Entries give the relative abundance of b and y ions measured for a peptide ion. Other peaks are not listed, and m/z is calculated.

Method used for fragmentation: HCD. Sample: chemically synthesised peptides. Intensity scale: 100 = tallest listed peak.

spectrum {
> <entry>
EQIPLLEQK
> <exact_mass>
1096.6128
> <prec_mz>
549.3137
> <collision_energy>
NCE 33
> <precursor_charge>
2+
147.113(7) y1+
258.108(46) b2+
275.171(8) y2+
364.221(20) y6++
371.193(5) b3+
404.214(9) y3+
420.763(1) y7++
468.245(1) b4+
517.298(17) y4+
581.329(7) b5+
630.382(8) y5+
694.413(1) b6+
727.435(100) y6+
840.519(16) y7+
}

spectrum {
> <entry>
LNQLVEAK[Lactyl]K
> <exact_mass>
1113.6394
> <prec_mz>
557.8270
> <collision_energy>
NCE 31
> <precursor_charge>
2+
147.113(42) y1+
228.134(70) b2+
323.692(4) y5++
347.229(37) y2+
356.193(53) b3+
418.266(37) y3+
469.277(12) b4+
484.774(2) b8++
501.285(8) y8++
547.309(62) y4+
568.345(3) b5+
646.377(100) y5+
697.388(2) b6+
759.461(60) y6+
768.425(1) b7+
887.520(32) y7+
1001.563(10) y8+
}

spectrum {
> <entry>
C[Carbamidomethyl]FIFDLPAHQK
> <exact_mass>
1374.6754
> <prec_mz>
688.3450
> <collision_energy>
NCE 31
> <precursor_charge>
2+
147.113(17) y1+
275.171(7) y2+
308.106(100) b2+
412.230(24) y3+
421.190(36) b3+
478.253(4) y8++
483.267(5) y4+
568.259(5) b4+
580.320(60) y5+
615.292(5) b10++
683.286(4) b5+
693.404(24) y6+
796.370(1) b6+
808.431(22) y7+
955.500(48) y8+
1068.584(18) y9+
1215.652(1) y10+
}

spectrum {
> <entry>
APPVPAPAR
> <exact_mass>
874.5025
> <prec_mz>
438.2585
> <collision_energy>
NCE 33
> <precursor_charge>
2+
169.097(25) b2+
175.119(8) y1+
256.153(6) y5++
266.150(13) b3+
305.687(1) y6++
343.209(5) y3+
354.214(2) y7++
365.218(5) b4+
402.740(17) y8++
414.246(4) y4+
462.271(1) b5+
511.299(65) y5+
533.308(1) b6+
610.367(7) y6+
630.361(1) b7+
707.420(100) y7+
804.473(1) y8+
}

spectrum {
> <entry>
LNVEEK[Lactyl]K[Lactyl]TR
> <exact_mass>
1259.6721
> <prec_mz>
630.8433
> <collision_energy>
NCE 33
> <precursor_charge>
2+
175.119(10) y1+
228.134(78) b2+
276.167(14) y2+
327.203(10) b3+
338.703(1) y4++
403.224(1) y5++
456.245(2) b4+
467.746(1) y6++
476.283(21) y3+
517.280(4) y7++
574.301(1) y8++
585.288(1) b5+
676.399(32) y4+
785.404(1) b6+
805.441(62) y5+
934.484(100) y6+
1033.552(70) y7+
1147.595(18) y8+
}

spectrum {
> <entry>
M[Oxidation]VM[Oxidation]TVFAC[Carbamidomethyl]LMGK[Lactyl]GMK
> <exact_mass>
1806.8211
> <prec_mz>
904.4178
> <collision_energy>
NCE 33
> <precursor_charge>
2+
147.113(100) y1+
247.111(99) b2+
335.175(61) y3+
394.146(64) b3+
495.194(44) b4+
535.291(42) y4+
592.312(98) y5+
723.353(64) y6+
}

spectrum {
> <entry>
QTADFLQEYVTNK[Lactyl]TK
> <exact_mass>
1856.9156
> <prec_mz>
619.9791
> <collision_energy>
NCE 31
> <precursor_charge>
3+
147.113(89) y1+
248.160(26) y2+
381.721(7) y6++
448.277(19) y3+
463.253(4) y7++
562.320(15) y4+
563.246(97) b5+
663.367(100) y5+
762.436(32) y6+
779.393(8) y12++
804.389(33) b7+
925.499(23) y7+
1054.542(16) y8+
}

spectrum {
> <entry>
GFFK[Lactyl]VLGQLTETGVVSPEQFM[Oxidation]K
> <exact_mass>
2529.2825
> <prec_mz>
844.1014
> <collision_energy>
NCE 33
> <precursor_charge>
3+
147.113(17) y1+
205.097(14) b2+
294.148(15) y2+
352.166(15) b3+
398.189(28) y6++
441.217(20) y3+
441.705(11) y7++
552.282(37) b4+
569.275(15) y4+
569.284(15) y10++
651.350(41) b5+
698.318(9) y5+
764.434(19) b6+
795.371(89) y6+
821.456(9) b7+
882.403(100) y7+
949.514(15) b8+
981.471(62) y8+
1062.598(13) b9+
1080.539(17) y9+
1137.561(24) y10+
1238.609(10) y11+
1450.758(7) b13+
}

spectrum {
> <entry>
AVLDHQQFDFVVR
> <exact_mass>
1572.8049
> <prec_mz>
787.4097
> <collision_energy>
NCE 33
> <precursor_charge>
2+
171.113(100) b2+
175.119(41) y1+
274.187(5) y2+
284.197(13) b3+
520.324(26) y4+
536.283(6) b5+
588.301(25) y9++
601.285(20) b10++
635.351(5) y5+
702.357(20) y11++
782.420(14) y6+
792.400(35) b7+
910.478(24) y7+
1038.537(31) y8+
1175.596(18) y9+
1201.564(7) b10+
1290.623(12) y10+
1403.707(8) y11+
}

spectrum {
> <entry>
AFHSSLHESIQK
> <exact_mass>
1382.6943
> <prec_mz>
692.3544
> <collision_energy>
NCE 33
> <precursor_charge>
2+
147.113(17) y1+
219.113(4) b2+
275.171(31) y2+
356.172(66) b3+
388.255(8) y3+
390.693(7) b7++
443.204(12) b4+
455.214(18) b8++
475.287(25) y4+
498.730(34) b9++
530.236(10) b5+
583.302(99) y10++
604.330(18) y5+
619.302(11) b11++
643.320(11) b6+
656.836(17) y11++
741.389(33) y6+
780.379(15) b7+
854.473(17) y7+
909.421(17) b8+
941.505(39) y8+
996.453(15) b9+
1028.537(100) y9+
1109.537(14) b10+
1165.596(19) y10+
1237.596(8) b11+
}

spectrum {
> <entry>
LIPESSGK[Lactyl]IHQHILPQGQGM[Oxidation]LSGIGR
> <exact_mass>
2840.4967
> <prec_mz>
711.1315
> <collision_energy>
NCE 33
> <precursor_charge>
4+
175.119(12) y1+
227.175(31) b2+
232.140(16) y2+
345.224(3) y3+
375.202(2) y7++
402.246(38) y4+
467.742(3) y9++
489.278(85) y5+
602.362(58) y6+
608.809(51) y12++
653.351(3) y18+++
665.351(7) y13++
700.370(100) b12++
749.397(36) y7+
790.422(10) y15++
806.419(42) y8+
872.450(12) y24+++
922.981(3) y17++
934.477(23) y9+
979.523(3) y18++
991.499(27) y10+
1108.092(3) y20++
1119.557(7) y11+
1120.578(4) b20++
1134.615(3) b10+
1195.124(9) y22++
1216.610(46) y12+
1259.645(5) y23++
1329.694(9) y13+
1399.733(38) b12+
}

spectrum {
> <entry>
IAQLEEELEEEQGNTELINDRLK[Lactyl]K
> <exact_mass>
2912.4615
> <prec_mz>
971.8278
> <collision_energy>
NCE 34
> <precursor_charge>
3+
147.113(18) y1+
185.128(32) b2+
313.187(100) b3+
347.229(22) y2+
426.271(14) b4+
460.313(8) y3+
479.788(7) y7++
616.414(44) y4+
731.441(12) y5+
736.907(8) y12++
813.399(11) b7+
845.484(70) y6+
865.458(14) y14++
929.979(16) y15++
958.568(47) y7+
994.500(28) y16++
1051.042(29) y17++
1071.652(46) y8+
1115.563(18) y18++
1180.085(37) y19++
1200.695(30) y9+
1244.606(29) y20++
1301.148(17) y21++
1301.742(19) y10+
1415.785(15) y11+
1472.807(51) y12+
1600.865(19) y13+
1729.908(16) y14+
1858.950(10) y15+
}

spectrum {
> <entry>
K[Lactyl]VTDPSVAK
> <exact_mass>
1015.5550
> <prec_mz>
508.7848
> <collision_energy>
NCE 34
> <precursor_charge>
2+
147.113(100) y1+
218.150(31) y2+
300.192(16) b2+
317.218(6) y3+
401.239(28) b3+
501.303(67) y5+
516.266(9) b4+
616.330(7) y6+
700.351(7) b6+
717.378(34) y7+
799.420(5) b7+
}

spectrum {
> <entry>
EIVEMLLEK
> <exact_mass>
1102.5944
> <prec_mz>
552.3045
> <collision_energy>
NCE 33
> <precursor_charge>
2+
147.113(72) y1+
243.134(17) b2+
276.155(80) y2+
342.202(28) b3+
389.239(100) y3+
471.245(11) b4+
502.324(77) y4+
828.454(4) b7+
}